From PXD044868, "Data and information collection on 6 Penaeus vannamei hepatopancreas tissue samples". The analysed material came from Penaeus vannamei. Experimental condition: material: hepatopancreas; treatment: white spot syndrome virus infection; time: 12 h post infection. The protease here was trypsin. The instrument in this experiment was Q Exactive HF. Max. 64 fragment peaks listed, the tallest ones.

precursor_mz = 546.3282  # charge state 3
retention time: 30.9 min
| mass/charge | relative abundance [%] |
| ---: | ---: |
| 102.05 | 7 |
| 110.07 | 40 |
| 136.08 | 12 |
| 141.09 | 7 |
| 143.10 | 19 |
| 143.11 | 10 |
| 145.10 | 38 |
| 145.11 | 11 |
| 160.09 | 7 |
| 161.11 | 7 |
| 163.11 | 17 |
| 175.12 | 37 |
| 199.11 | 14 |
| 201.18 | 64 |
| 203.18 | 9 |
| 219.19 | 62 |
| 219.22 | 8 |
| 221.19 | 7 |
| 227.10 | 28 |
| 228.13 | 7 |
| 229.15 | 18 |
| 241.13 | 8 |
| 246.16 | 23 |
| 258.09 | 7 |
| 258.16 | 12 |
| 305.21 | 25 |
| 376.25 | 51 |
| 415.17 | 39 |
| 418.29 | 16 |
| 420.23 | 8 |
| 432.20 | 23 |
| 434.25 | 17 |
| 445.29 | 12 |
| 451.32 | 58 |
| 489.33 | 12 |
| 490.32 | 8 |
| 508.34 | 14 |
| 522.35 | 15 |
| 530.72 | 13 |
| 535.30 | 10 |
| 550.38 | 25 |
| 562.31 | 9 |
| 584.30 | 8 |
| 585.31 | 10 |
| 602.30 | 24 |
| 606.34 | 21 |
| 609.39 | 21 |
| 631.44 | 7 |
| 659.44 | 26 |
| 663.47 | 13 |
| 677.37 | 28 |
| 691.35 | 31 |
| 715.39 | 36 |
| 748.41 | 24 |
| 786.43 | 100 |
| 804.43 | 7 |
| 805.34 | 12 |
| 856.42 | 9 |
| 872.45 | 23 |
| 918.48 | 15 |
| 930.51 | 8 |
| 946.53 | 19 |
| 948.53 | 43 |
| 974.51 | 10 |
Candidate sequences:
* (+304.21)-TEAAAPEIVK(+304.21) - 98%
Formula: C59[13C]14H125N17[15N]2O22; Calculated monoisotopic mass: 1635.9657 Da; Mass error: -1.8 ppm; Explained intensity: 16%; Bond coverage: 7 of 9; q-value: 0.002; From protein: Polysialoglycoprotein (C7M84_013889, A0A423SUV4); Taxon: Penaeus vannamei; Observed mass: 1635.963 Da
Matched peaks:
y1 451.32
y2 550.38
y3 663.47
y5 2+ 445.29
b2 535.30
b3 606.34
b4 677.37
b5 748.41
b7 974.51
imm E 102.05